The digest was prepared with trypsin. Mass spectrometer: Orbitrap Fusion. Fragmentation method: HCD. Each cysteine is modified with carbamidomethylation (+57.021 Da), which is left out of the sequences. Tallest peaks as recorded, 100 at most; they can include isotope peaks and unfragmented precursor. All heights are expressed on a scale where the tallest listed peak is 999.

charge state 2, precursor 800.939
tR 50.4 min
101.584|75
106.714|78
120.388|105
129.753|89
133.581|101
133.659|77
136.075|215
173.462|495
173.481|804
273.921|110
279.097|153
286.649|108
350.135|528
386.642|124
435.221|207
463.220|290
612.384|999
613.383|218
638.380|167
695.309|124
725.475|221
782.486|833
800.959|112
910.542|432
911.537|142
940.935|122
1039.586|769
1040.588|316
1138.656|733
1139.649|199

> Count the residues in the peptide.
The peptide is 14 residues long.

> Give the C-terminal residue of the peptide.
Arginine, written R.

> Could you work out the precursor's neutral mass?
Multiplying (m/z − 1.00728) by 2 gives a neutral mass of 1599.863 Da.

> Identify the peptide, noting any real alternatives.
YDAIVEQGIPILNR - 99%

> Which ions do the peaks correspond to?
* 612.384 = y5
* 782.486 = y7
* 1039.586 = y9
* 1138.656 = y10
* 350.135 = b3
* 910.542 = y8
* 1040.588 = y9 13C
* 463.220 = b4
* 725.475 = y6
* 613.383 = y5 13C
* 136.075 = imm Y
* 435.221 = a4
* 279.097 = b2

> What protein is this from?
GTP cyclohydrolase II (urg1, B6K7J7), residues 388 to 401.

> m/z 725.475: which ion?
You are looking at y6 at m/z 725.475, which corresponds to the last 6 residues (IPILNR), charge 1+.